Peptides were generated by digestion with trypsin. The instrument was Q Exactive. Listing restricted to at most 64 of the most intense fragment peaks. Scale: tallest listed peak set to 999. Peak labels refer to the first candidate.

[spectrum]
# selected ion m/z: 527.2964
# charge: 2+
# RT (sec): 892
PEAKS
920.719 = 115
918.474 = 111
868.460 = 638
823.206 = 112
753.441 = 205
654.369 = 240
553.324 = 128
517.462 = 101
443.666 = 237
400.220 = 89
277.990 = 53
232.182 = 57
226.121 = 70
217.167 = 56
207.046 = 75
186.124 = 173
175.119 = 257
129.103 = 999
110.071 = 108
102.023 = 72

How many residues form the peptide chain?
9 residues.

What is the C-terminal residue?
Arginine (R)

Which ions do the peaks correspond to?
  175.119 y1 +R
  553.324 y4 +QHI
  654.369 y5 +T
  753.441 y6 +V
  868.460 y7 +D
  186.124 b2 +GK
  400.220 b4 +DV
  110.071 imm H

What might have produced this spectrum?
- GKDVTQHIR | 0.99